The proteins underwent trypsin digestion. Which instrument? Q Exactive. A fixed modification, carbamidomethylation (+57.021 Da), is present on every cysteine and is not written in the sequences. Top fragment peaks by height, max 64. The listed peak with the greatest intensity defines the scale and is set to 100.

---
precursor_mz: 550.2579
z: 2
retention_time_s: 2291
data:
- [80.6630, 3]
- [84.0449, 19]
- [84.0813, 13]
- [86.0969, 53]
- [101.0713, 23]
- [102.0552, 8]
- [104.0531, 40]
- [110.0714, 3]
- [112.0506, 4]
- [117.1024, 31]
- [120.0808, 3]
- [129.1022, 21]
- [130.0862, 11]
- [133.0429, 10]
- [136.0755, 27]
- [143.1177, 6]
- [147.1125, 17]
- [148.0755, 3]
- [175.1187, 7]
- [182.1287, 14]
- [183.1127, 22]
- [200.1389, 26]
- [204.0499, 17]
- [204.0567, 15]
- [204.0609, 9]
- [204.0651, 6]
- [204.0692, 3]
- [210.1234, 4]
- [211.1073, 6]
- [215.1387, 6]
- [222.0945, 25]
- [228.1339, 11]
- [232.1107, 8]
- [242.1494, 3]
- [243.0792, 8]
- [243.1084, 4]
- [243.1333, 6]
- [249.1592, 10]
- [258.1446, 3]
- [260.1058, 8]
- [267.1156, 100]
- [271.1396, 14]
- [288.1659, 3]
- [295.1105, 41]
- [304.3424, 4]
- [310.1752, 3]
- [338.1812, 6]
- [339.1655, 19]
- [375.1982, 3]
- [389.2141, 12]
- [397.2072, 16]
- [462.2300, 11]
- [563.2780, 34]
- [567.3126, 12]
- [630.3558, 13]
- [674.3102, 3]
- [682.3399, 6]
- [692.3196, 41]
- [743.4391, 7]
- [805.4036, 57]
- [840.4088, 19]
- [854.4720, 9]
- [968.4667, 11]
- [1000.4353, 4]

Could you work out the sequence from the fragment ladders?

The neutral mass calculated from the precursor m/z 550.2579 and charge 2+ is 1098.501 Da.

From a start of water plus a proton (19.018), the y ions read from the C-terminal end:
y1 147.1125: +128.0947 = K
y2 310.1752: +163.0627 = Y
y3 397.2072: +87.0320 = S
y5 567.3126: +170.1054 = a gap that may be A + V, or G + L/I (this step gives no order)
y6 682.3399: +115.0273 = D
y8 840.4088: +158.0689 = a gap that may be A + S, or G + T (this step gives no order)
y9 1000.4353: +160.0265 = C(+57.02)
The gap from the last y ion to the whole peptide (MH+) is 99.07, which corresponds to V

These steps get as far as VC[158.0689 Da]D[170.1054 Da]SYK, leaving the gaps open.

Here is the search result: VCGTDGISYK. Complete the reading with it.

Gap 158.0689 -> GT (158.069)
Gap 170.1054 -> GI (170.106)
Calculated mass 1098.502 Da; observed 1098.501 Da.

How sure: 99%
Identified fragments: [(86.0969, "imm L/I"), (136.0755, "imm Y"), (129.1022, "y(1)-H2O"), (840.4088, "y(8)"), (147.1125, "y(1)"), (397.2072, "y(3)"), (84.0813, "imm K-NH3"), (567.3126, "y(5)"), (130.0862, "y(1)-NH3"), (133.0429, "imm C(cam)"), (260.1058, "b(2)"), (232.1107, "a(2)"), (682.3399, "y(6)"), (1000.4353, "y(9)"), (310.1752, "y(2)")]